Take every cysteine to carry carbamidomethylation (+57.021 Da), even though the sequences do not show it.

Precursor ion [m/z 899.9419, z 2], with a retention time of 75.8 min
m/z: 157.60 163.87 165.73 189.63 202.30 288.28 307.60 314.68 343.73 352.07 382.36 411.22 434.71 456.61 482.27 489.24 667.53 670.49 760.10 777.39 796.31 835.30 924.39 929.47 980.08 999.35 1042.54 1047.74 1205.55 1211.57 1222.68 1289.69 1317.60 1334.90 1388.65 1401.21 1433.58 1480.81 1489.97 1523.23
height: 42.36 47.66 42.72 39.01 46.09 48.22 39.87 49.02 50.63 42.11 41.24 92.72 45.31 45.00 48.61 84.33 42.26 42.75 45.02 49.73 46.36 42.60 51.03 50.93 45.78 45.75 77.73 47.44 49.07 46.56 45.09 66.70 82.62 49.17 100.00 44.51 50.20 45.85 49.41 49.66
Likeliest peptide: [Gln->pyro-Glu]-QSVLADCLNNIVNAER (fairly high, 90%)
Mods: cyclisation to pyroglutamate on the N-terminus | Chemical formula: C74H123N23O27S | Calculated mass: 1797.8679 Da | Precursor mass error: +0.7 ppm | Bonds covered: 6 of 15 | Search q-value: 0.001 | Protein match: Small ribosomal subunit protein uS8A (rps2201, P0CT58) | Precursor neutral mass: 1797.869 Da
Fragment assignments: y4 at 489.24, y8 at 929.47, y9 at 1042.54, y11 at 1317.60, y12 at 1388.65, b4 at 411.22, b5 at 482.27, b11 at 1211.57

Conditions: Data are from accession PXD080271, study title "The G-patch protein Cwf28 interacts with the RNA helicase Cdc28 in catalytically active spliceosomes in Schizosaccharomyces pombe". Species: Schizosaccharomyces pombe. The study asks which proteins associate with the essential fission yeast G-patch protein Cwf28, to place it within the spliceosome. Native Cwf28-containing complexes were isolated by tandem affinity purification from a TAP-tagged strain and identified by LC-MS/MS. Two biological replicates were each measured in technical duplicate, with no control pulldown. Conditions of this sample: strain: h- cwf28-TAP::KanMX4; genotype: Cwf28 C-terminally TAP-tagged; material: tandem affinity purification eluate from cells; treatment: bait: Cwf28-TAP; medium: YE + 5S, 32 °C; extract: tandem affinity purification, tryptic digest. The peptides come from proteins digested with trypsin. MS2 spectra: HCD, acquired on LTQ Orbitrap Elite.